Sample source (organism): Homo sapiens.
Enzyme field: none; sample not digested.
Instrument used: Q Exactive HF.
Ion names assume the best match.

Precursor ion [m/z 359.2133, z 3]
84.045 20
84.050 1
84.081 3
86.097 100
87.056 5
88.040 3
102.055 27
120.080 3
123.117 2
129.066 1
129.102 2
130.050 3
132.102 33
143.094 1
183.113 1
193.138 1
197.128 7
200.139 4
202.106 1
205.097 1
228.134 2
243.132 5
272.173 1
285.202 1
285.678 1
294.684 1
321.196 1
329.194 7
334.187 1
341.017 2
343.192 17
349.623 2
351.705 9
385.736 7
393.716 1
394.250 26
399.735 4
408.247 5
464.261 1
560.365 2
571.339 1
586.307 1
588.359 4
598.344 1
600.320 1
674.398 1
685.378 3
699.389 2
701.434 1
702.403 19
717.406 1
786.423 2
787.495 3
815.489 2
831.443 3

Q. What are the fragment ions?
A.
mz,ion
132.102,y1 +I
285.202,b2 +KR
588.359,b5 +FGV
294.684,b5²⁺
702.403,b6 +N
351.705,b6²⁺
815.489,b7 +I
408.247,b7²⁺
243.132,y2-H2O
571.339,b5-NH3
285.678,b5-H2O²⁺
685.378,b6-NH3
343.192,b6-NH3²⁺
399.735,b7-NH3²⁺
560.365,a5
787.495,a7
200.139,int NI-CO
205.097,int FG
228.134,int NI
84.045,immonium E-H2O
84.081,immonium K-NH3
86.097,immonium L/I
87.056,immonium N
102.055,immonium E
120.080,immonium F

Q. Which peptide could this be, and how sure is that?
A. KRFGVNIEI - 95%